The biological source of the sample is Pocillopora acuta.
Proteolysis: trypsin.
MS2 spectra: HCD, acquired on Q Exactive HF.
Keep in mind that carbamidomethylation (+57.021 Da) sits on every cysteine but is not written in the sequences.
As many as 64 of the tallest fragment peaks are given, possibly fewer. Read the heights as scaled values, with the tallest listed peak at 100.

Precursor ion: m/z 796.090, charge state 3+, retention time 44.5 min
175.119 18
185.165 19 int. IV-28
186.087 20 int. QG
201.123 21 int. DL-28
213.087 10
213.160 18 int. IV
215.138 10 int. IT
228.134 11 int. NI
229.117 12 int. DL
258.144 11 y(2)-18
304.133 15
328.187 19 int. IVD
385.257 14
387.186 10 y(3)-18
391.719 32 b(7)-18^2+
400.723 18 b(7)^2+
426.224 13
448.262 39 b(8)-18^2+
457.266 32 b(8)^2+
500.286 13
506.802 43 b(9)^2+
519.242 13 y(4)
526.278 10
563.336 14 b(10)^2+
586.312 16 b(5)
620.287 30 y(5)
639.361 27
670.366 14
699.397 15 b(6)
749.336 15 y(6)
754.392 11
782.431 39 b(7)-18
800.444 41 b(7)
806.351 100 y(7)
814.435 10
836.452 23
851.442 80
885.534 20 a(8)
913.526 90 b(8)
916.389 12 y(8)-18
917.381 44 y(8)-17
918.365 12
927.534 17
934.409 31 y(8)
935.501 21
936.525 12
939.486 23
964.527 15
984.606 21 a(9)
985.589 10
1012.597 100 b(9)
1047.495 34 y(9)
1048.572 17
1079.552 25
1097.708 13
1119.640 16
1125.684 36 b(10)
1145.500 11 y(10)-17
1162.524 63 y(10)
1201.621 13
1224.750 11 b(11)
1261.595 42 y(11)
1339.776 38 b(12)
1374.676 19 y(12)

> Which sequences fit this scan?
ARFPNITIVIVDLQGETNEEK
Certainty: 99%

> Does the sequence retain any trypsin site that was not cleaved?
Missed sites: 1, after R2.

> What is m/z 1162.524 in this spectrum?
Ion y(10) is the peak at m/z 1162.524: the last 10 residues (DLQGETNEEK), charge 1+.

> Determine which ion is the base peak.
The ion y(7) accounts for m/z 806.351: the last 7 residues (GETNEEK), charge 1+.

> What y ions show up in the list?
y4, y5, y6, y7, y8, y9, y10, y11 and y12.